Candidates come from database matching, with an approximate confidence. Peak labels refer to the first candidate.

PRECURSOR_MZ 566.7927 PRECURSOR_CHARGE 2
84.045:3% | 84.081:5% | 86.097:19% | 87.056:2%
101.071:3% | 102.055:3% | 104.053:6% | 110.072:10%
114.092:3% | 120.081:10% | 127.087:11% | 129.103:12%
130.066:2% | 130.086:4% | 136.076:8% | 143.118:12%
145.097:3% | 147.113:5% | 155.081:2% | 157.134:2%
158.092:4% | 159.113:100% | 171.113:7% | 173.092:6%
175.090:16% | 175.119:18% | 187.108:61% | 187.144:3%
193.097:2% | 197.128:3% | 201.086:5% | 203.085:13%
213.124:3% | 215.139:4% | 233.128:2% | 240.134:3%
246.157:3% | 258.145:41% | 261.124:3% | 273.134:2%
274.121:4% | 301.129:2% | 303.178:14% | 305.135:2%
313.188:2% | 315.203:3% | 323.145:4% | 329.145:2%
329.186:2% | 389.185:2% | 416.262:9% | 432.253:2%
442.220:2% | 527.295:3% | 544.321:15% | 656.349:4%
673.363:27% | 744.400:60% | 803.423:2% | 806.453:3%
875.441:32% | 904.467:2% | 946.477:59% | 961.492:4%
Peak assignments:
175.119 → y(1)+
246.157 → y(2)+
303.178 → y(3)+
416.262 → y(4)+
544.321 → y(5)+
673.363 → y(6)+
744.400 → y(7)+
875.441 → y(8)+
946.477 → y(9)+
187.108 → b(2)+
258.145 → b(3)+
389.185 → b(4)+
158.092 → y(1)-NH3+
527.295 → y(5)-NH3+
240.134 → b(3)-H2O+
159.113 → a(2)+
143.118 → internal VA-CO
171.113 → internal VA
173.092 → internal AE-CO
175.090 → internal AM-CO
201.086 → internal AE
203.085 → internal AM
274.121 → internal AMA
329.145 → internal AEQ
84.045 → immonium E-H2O
86.097 → immonium L/I
101.071 → immonium Q
102.055 → immonium E
104.053 → immonium M
Top candidate: SVAMAEQLGAR
Probability correct: 0.99
Modifications: none; Formula: C46H81N15O16S; Theoretical neutral mass: 1131.5706 Da; Intensity explained: 80%; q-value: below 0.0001; Source protein: Nucleotide-binding protein FRAAL4592 (FRAAL4592, Q0RH01); Protein's organism: Frankia alni

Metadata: Sample: Frankia alni ACN14a. Experimental condition: strain: ACN14a. Protease used: trypsin. The measurements were made on Q Exactive.